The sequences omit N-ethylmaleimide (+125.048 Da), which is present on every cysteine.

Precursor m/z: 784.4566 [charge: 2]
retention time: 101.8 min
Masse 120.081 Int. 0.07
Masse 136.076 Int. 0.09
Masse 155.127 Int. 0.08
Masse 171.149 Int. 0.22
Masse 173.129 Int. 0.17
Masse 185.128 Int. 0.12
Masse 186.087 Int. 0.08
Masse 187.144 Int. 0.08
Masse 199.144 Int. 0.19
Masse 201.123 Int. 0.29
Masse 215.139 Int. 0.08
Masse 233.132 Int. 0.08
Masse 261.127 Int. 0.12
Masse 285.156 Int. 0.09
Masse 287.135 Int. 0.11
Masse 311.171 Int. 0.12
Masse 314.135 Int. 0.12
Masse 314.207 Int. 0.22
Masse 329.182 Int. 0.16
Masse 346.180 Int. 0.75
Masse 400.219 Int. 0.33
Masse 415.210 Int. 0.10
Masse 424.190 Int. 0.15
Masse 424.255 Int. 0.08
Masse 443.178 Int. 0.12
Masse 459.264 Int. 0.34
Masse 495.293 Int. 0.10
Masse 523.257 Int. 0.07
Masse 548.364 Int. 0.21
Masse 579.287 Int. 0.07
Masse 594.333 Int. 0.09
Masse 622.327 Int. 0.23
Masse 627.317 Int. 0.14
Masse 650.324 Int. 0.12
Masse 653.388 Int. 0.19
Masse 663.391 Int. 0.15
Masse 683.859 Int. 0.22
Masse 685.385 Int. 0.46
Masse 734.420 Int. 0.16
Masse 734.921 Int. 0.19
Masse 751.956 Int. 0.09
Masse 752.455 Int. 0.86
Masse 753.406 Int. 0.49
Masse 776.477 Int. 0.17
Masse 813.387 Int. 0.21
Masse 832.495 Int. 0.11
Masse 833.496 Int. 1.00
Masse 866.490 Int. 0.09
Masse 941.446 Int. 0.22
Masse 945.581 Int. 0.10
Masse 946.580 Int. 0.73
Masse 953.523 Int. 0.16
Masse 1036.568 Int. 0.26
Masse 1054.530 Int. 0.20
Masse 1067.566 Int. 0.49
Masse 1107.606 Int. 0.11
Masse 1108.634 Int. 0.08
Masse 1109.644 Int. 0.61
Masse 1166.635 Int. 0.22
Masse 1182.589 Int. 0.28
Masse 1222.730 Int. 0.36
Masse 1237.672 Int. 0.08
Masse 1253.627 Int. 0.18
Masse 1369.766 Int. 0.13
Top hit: VVM[Oxidation]LYLGLDNIR[Label:13C(6)15N(4)]K[Label:13C(6)15N(2)], 99%
Chemical formula: C58[13C]12H120N12[15N]6O19S
Calculated mass: 1566.8923 Da
Error: +4.1 ppm
Protein's organism: Drosophila melanogaster
Measured neutral mass: 1566.899 Da
Residues whose order the peaks leave open: N10-R12
Annotated peaks: {"833.496": "y7", "752.455": "prec-CH4SO^2+", "346.180": "b3", "946.580": "y8", "1109.644": "y9", "685.385": "y11^2+", "1222.730": "y10", "459.264": "b4", "622.327": "b5", "171.149": "a2", "548.364": "y4", "653.388": "y11-CH4SO^2+", "199.144": "b2", "734.921": "y12^2+", "776.477": "y6", "663.391": "y5", "424.190": "internal M[Oxidation]LY", "1369.766": "y11", "261.127": "internal M[Oxidation]L", "594.333": "a5", "136.076": "Imm-Y", "155.127": "y1", "233.132": "internal M[Oxidation]L-CO", "523.257": "internal VM[Oxidation]LY"}

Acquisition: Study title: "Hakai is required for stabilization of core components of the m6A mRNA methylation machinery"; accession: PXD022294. The biological source of the sample is Drosophila melanogaster. Sample details: strain: S2R+; material: cells; silac mix: Hakai knockdown (heavy) vs lacZ control knockdown (light), forward. The digest was prepared with trypsin. Setup: Q Exactive Plus, HCD.